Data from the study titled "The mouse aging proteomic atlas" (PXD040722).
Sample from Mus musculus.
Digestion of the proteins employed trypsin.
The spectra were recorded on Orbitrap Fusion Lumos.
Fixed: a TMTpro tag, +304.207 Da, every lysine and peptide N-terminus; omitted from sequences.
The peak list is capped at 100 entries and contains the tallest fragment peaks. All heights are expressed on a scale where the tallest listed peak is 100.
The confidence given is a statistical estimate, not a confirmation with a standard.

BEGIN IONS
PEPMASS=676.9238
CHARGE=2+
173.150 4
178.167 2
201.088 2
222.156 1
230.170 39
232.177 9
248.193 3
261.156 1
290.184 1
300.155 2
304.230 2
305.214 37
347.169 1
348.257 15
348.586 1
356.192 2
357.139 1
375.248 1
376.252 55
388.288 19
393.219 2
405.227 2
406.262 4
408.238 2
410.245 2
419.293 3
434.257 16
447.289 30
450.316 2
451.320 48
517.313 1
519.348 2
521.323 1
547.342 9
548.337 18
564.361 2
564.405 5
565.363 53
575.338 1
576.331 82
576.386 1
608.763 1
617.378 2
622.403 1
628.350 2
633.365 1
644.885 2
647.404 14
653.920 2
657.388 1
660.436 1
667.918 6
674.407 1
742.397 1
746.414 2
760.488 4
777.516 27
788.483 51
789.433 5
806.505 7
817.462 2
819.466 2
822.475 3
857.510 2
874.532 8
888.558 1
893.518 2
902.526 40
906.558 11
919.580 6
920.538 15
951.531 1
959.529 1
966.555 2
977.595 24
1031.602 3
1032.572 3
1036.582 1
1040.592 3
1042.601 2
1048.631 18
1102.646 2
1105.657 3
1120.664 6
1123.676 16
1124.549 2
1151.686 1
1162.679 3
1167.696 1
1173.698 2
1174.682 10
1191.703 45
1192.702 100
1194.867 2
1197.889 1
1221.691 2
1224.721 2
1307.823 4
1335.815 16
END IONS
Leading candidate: AAEVLNK (confidence 85%); or other (confidence 15%)
Modifications: only the fixed ones | Formula: C48[13C]14H107N11[15N]4O17 | Calculated monoisotopic mass: 1351.8320 Da | Precursor error: +0.7 ppm | Matched intensity: 53% | Bond coverage: 5 of 6 | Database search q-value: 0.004 | Protein match: Heterogeneous nuclear ribonucleoprotein M (Hnrnpm, Q9D0E1) | Location: 127-133 | Taxon: Mus musculus | Precursor neutral mass: 1351.833 Da | Order taken from the database: V4-L5
What each peak is: 201.09 = int(AE), 300.16 = int(AEV), 305.21 = cleaved tag, 348.26 = a1, 376.25 = b1, 419.29 = a2, 447.29 = b2, 451.32 = y1, 548.34 = a3, 565.36 = y2, 576.33 = b3, 657.39 = b4-H2O, 660.44 = y3-H2O, 667.92 = precursor-H2O++, 760.49 = y4-NH3, 777.52 = y4, 788.48 = b5, 874.53 = a6, 902.53 = b6, 906.56 = y5, 977.60 = y6